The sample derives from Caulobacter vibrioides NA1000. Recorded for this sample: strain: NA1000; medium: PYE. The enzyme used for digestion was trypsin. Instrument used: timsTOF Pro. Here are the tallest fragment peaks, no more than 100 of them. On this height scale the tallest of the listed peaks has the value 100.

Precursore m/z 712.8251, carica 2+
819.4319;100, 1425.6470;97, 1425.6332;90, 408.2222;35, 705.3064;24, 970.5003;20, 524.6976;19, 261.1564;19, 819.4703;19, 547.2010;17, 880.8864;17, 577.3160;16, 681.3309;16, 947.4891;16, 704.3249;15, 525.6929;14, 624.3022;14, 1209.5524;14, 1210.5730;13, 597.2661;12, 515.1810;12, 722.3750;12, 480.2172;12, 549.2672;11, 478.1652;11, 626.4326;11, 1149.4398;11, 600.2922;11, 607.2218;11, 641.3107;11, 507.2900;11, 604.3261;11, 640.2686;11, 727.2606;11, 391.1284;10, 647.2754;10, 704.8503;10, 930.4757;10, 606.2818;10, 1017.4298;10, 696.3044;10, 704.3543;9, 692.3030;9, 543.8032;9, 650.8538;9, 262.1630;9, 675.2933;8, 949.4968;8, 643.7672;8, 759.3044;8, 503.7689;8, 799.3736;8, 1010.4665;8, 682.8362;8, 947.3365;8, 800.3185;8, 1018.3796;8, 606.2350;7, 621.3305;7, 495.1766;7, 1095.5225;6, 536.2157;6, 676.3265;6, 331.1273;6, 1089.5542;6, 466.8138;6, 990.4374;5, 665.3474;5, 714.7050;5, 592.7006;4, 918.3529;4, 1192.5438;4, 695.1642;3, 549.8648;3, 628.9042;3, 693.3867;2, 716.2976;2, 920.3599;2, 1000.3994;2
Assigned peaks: 261.1564 [y3], 408.2222 [y4], 507.2900 [y5], 621.3305 [y6], 722.3750 [y7], 819.4319 [y8], 947.4891 [y9], 1209.5524 [y11], 331.1273 [b3], 478.1652 [b4], 918.3529 [b8], 1017.4298 [b9], 930.4757 [y9-NH3], 1192.5438 [y11-NH3], 1000.3994 [b9-NH3], 704.3249 [precursor-NH3^2+], 391.1284 [internal-QDM[+15.9949]]
Peptide: SQDM[+15.9949]QPTNVFGGK - 99%
Precursor mass error: -3.2 ppm
Share of listed intensity explained: 27%
Cleavages seen: 9 of 12
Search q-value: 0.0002
Protein: TonB-dependent receptor (CCNA_00210, A0A0H3C4Q2)
Protein positions: 426-438
Taxon: Caulobacter vibrioides
Peptide ends: one end was not made by the enzyme
Order not fixed by the main ion series: S1-Q2, G11-K13